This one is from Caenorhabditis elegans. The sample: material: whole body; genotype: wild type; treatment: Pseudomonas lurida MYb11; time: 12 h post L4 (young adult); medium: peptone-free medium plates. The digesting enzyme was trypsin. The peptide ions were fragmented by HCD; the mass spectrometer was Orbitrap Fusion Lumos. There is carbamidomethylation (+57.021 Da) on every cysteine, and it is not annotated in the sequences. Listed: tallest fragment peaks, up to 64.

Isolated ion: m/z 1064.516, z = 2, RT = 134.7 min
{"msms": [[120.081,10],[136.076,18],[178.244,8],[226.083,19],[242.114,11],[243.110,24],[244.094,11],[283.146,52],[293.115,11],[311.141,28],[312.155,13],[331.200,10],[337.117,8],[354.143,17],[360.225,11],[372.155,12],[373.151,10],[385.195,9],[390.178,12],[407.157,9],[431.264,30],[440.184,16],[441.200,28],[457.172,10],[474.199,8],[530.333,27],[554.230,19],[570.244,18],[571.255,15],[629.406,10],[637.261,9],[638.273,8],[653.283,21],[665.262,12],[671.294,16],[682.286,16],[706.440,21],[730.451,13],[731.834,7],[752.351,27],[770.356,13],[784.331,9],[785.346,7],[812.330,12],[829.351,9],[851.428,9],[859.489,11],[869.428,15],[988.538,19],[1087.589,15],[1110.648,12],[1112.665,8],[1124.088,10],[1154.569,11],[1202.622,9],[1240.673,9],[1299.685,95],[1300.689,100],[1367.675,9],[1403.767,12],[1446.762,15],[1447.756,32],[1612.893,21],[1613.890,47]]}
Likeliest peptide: FYENQFPDVEETVVANVK 0.99
Modified residues: none | Chemical formula: C97H142N22O32 | Calculated mass: 2127.0161 Da | Matched intensity: 59% | Bonds covered: 14 of 17 | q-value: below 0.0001 | Source protein: Eukaryotic translation initiation factor 2 subunit 1 (eif-2alpha, Q9BKU3) | Location: 5-22
Explained peaks:
- immonium F, 120.081
- immonium Y, 136.076
- a2, 283.146
- b2, 311.141
- internal-PDV, 312.155
- internal-ENQ-H2O, 354.143
- y3, 360.225
- internal-ENQ, 372.155
- internal-NQF, 390.178
- internal-YEN, 407.157
- y4, 431.264
- b3, 440.184
- internal-PDVE, 441.200
- y5, 530.333
- b4, 554.230
- internal-PDVEE, 570.244
- y6, 629.406
- b5-NH3, 665.262
- internal-PDVEET, 671.294
- b5, 682.286
- y7, 730.451
- b6-NH3, 812.330
- b6, 829.351
- y8, 859.489
- y9, 988.538
- y10, 1087.589
- y11, 1202.622
- y12, 1299.685
- y12 13C, 1300.689
- y13, 1446.762